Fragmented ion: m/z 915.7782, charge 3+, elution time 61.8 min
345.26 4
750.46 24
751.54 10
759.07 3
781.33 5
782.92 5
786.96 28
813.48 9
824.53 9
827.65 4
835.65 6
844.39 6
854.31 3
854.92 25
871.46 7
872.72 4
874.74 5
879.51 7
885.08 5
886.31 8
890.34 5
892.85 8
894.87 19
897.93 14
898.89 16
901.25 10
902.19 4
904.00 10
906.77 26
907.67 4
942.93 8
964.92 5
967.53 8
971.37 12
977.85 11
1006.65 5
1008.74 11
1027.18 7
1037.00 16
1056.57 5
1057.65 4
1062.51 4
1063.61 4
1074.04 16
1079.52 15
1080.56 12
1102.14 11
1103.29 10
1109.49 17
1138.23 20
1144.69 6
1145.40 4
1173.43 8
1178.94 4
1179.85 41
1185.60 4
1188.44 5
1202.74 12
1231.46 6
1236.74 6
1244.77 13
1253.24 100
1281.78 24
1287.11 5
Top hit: [Carbamidomethyl]-AITDAAMMAEELKKEQDTSAHLER - 10%; or AITDAAMM[Carbamidomethyl]AEELKKEQDTSAHLER - 10%; or AITDAAM[Carbamidomethyl]MAEELKKEQDTSAHLER - 10%
Assignments (first sequence):
345.26 4 n/a
750.46 24 n/a
751.54 10 n/a
759.07 3 n/a
781.33 5 n/a
782.92 5 n/a
786.96 28 n/a
813.48 9 y7
824.53 9 n/a
827.65 4 n/a
835.65 6 n/a
844.39 6 b8-H2O
854.31 3 n/a
854.92 25 n/a
871.46 7 n/a
872.72 4 n/a
874.74 5 n/a
879.51 7 n/a
885.08 5 n/a
886.31 8 n/a
890.34 5 n/a
892.85 8 n/a
894.87 19 n/a
897.93 14 y15-H2O++
898.89 16 n/a
901.25 10 n/a
902.19 4 n/a
904.00 10 n/a
906.77 26 y15++
907.67 4 n/a
942.93 8 y16++
964.92 5 n/a
967.53 8 n/a
971.37 12 n/a
977.85 11 n/a
1006.65 5 n/a
1008.74 11 n/a
1027.18 7 n/a
1037.00 16 n/a
1056.57 5 y9
1057.65 4 y9 M+1
1062.51 4 b10
1063.61 4 n/a
1074.04 16 n/a
1079.52 15 n/a
1080.56 12 n/a
1102.14 11 n/a
1103.29 10 n/a
1109.49 17 y19++
1138.23 20 n/a
1144.69 6 y20++
1145.40 4 n/a
1173.43 8 b11-H2O
1178.94 4 n/a
1179.85 41 n/a
1185.60 4 y10
1188.44 5 n/a
1202.74 12 n/a
1231.46 6 n/a
1236.74 6 n/a
1244.77 13 n/a
1253.24 100 n/a
1281.78 24 n/a
1287.11 5 n/a

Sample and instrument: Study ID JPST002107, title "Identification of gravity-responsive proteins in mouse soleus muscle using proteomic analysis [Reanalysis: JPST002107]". The material is from Mus musculus. Proteomic study of mouse soleus muscle under altered gravity (spaceflight, hypergravity and hindlimb unloading) to find gravity-responsive proteins linked to muscle and bone loss. Muscles from male C57BL/6J mice were analysed against matched controls, and soluble and insoluble protein fractions appear to have been measured separately. Recorded for this sample: strain: C57BL/6J; material: soleus muscle; treatment: hindlimb unloading. Proteolytic enzyme: trypsin. Note that the instrument was LTQ Orbitrap Elite. Fragment masses are of low resolution, good to about 0.5 m/z.